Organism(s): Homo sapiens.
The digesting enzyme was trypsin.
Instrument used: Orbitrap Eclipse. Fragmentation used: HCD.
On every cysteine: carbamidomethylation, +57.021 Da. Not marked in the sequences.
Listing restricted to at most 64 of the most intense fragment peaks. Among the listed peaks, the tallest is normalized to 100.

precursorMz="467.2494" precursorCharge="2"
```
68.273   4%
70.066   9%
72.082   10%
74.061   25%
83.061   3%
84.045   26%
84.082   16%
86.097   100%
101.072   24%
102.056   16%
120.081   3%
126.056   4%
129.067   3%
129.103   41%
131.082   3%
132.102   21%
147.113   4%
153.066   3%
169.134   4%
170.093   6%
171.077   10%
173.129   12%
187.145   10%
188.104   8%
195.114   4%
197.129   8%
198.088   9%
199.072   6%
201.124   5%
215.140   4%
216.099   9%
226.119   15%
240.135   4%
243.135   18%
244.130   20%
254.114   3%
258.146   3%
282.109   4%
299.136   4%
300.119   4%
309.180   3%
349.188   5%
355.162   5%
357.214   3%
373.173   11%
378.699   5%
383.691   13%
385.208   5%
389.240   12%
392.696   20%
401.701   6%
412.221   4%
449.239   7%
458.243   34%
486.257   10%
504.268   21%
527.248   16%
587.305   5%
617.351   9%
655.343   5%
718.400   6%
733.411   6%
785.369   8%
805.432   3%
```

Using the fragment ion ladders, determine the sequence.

The precursor sits at m/z 467.2494 with charge 2+, so the neutral mass is 932.484 Da.

The y series is read from the C-terminus and starts from water plus a proton (19.018):
y1 132.102: +113.084 = L/I
y3 389.240: +257.138 = a mass that would fit E + K, or R + T
y4 504.268: +115.028 = D
y5 617.351: +113.083 = L/I
y6 718.400: +101.049 = T
y7 805.432: +87.032 = S
MH+ exceeds the last y ion by 128.06, corresponding to Q

From these steps alone: QSTLD[257.138 Da]L. Read L as L or I.

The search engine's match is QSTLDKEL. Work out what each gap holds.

KE weighs 257.138, for the gap of 257.138.
Its calculated mass is 932.481 Da, and the precursor gives 932.484.

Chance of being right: 99%
Fragment annotation: immonium T 74.061, immonium E-H2O 84.045, immonium K-NH3 84.082, immonium L/I 86.097, a1 101.072, immonium E 102.056, y1 132.102, int. TL-CO 187.145, a2 188.104, int. TL-H2O 197.129, b2-H2O 198.088, b2-NH3 199.072, int. TL 215.140, b2 216.099, int. KE-H2O 240.135, y2-H2O 243.135, int. DK 244.130, int. KE 258.146, b3-H2O 299.136, b3-NH3 300.119, y5 2+ 309.180, int. DKE-H2O 355.162, int. LDK 357.214, int. DKE 373.173, y3 389.240, b7-H2O 2+ 392.696, b7 2+ 401.701, b4-H2O 412.221, prec-H2O 2+ 458.243, y4-H2O 486.257, y4 504.268, b5-H2O 527.248, y5 617.351, b6-H2O 655.343, y6 718.400, b7-NH3 785.369, y7 805.432